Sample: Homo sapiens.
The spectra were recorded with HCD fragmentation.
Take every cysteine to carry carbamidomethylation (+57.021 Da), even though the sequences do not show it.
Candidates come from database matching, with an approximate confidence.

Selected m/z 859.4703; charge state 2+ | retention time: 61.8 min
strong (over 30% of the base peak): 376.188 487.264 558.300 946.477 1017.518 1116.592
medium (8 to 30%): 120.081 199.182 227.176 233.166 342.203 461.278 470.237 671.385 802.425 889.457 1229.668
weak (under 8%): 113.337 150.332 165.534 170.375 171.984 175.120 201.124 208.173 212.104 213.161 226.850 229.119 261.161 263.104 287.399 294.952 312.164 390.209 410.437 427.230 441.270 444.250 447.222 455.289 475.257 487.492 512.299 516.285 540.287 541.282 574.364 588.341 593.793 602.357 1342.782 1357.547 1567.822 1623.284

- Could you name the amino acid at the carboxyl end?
  Arginine, symbol R.

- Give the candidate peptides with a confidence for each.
  LFDILVAGSMLAPGGTR, high, 99%

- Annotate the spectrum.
  120.081 imm(F)
175.120 y_1
199.182 int(IL-28)
201.124 int(DI-28)
212.104 int(PGG)
213.161 int(LV)
227.176 int(IL)
229.119 int(DI)
233.166 a_2
261.161 b_2
263.104 int(FD)
342.203 int(DIL)
376.188 b_3
390.209 y_4
441.270 int(DILV)
470.237 y_5-17
487.264 y_5
540.287 y_6-18
541.282 y_6-17
558.300 y_6
574.364 a_5
602.357 b_5
671.385 y_7
802.425 y_8
889.457 y_9
946.477 y_10
1017.518 y_11
1116.592 y_12
1229.668 y_13

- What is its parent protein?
  eIF5-mimic protein 1 (BZW2, Q9Y6E2), residues 68 to 84.

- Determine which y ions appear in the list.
  y1, y4, y5, y6, y7, y8, y9, y10, y11, y12 and y13.